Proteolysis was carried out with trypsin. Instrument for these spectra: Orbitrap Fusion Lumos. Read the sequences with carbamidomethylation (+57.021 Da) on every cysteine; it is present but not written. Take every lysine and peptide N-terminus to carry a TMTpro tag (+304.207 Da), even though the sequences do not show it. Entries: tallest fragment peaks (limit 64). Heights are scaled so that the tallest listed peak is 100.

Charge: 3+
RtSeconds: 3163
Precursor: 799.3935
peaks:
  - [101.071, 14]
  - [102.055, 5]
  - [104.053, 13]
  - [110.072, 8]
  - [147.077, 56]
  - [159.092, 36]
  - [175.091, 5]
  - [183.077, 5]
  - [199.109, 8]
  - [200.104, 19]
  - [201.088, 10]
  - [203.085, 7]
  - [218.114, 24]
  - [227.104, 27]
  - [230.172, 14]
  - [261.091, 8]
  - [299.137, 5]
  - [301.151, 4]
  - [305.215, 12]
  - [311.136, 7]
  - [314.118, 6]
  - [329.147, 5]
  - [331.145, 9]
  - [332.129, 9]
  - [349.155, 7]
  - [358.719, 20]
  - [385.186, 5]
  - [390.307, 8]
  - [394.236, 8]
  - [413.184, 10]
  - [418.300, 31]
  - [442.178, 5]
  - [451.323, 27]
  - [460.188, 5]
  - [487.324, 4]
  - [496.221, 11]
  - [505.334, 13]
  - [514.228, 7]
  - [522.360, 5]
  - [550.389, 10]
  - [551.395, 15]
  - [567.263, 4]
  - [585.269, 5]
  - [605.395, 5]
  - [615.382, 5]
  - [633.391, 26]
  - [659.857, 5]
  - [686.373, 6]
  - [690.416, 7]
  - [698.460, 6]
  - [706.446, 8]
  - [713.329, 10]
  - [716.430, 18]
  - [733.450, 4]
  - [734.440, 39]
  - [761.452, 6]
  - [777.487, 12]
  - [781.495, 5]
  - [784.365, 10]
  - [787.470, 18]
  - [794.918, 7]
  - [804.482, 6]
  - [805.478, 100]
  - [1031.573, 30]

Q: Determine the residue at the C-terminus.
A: Glutamine, Q.

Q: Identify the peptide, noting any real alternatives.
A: ISQTAPEWTAQAMEAQMAQ
Assignment confidence: 99%

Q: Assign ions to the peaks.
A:
101.071,immonium Q
102.055,immonium E
104.053,immonium M
147.077,y1
159.092,immonium W
175.091,int AM-CO
199.109,int PE-CO
200.104,y2-H2O
201.088,y2-NH3
203.085,int AM
218.114,y2
227.104,int PE
261.091,int ME
301.151,int QTA
305.215,cleaved tag
311.136,int EAQ-H2O
329.147,int EAQ
331.145,y3-H2O
332.129,y3-NH3
349.155,y3
390.307,a1
413.184,int PEW
418.300,b1
460.188,y4-NH3
487.324,b2-H2O
505.334,b2
514.228,int PEWT
585.269,int PEWTA
605.395,a3
615.382,b3-H2O
633.391,b3
706.446,a4
713.329,int PEWTAQ
716.430,b4-H2O
734.440,b4
777.487,a5
787.470,b5-H2O
805.478,b5
1031.573,b7